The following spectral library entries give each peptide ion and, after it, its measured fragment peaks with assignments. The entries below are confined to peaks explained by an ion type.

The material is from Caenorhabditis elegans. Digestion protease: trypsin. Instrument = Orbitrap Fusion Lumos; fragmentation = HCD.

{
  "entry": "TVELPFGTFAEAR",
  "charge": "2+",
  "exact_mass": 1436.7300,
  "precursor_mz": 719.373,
  "productMz": [120.0808,173.1286,175.1195,183.1135,201.1237,217.1346,221.1285,229.1186,245.1266,246.1561,249.1256,330.1671,498.2527,593.3054,751.3791,898.4487,977.4825,978.4756,995.4964,1108.5759,1237.6230],
  "intensity": [6,21,6,3,24,3,7,3,2,5,4,26,12,3,9,9,3,4,100,12,15],
  "ann": ["imm(F)","a2","y1","b2-H2O","b2","internal-PF-CO","internal-TF-CO","internal-VE","internal-PF","y2","internal-TF","b3","y9(2+)","y5","y7","y8","y9-H2O","y9-NH3","y9","y10","y11"]
}
Chance of being right: 0.99

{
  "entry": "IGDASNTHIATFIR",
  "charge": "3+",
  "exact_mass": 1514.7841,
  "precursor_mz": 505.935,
  "productMz": [110.0713,120.0808,143.1178,171.1129,175.1191,239.1137,244.0925,286.1413,288.2016,429.2555,435.2726,479.7792,536.3207,536.8046,580.3153,606.8307,607.3569,615.8343,664.3451,664.8356,673.3495,692.8546,693.3481,701.8596,720.4419,768.3671,796.3602,857.5010,958.5502,1072.5901],
  "intensity": [9,8,6,15,19,7,7,10,6,15,7,10,18,8,28,6,81,39,6,9,30,22,37,100,56,6,11,48,23,15],
  "ann": ["imm(H)","imm(F)","a2","b2","y1","internal-TH","internal-GDA","b3","y2","y7(2+)","y3","y8(2+)","y4","y9(2+)","y10(2+)","y11-H2O(2+)","y5","y11(2+)","y12-H2O(2+)","y12-NH3(2+)","y12(2+)","y13-H2O(2+)","y13-NH3(2+)","y13(2+)","y6","a8","b8","y7","y8","y9"]
}
Chance of being right: 0.99

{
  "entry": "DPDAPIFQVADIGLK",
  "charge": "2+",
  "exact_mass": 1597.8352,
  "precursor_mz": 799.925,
  "productMz": [120.0804,129.1019,147.1127,183.1495,185.0922,211.1446,213.0875,276.1349,282.1829,284.1250,310.1041,317.2190,328.1147,371.1567,381.1425,399.1526,430.3038,486.2722,496.2054,545.3298,581.2938,600.8552,609.2892,616.3669,656.3771,715.4371,826.4608,843.4959,990.5628,1103.6478,1200.6990,1271.7343],
  "intensity": [4,4,5,14,9,13,21,4,3,8,11,8,84,7,6,30,16,9,7,9,5,15,4,16,5,15,9,11,49,14,100,12],
  "ann": ["imm(F)","y1-H2O","y1","internal-PI-CO","a2","internal-PI","b2","internal-FQ","internal-API","internal-PDA","b3-H2O","y3","b3","a4","b4-H2O","b4","y4","internal-PIFQ","b5","y5","a6","y11(2+)","b6","y6","internal-PIFQVA","y7","y8-NH3","y8","y9","y10","y11","y12"]
}
Chance of being right: 0.99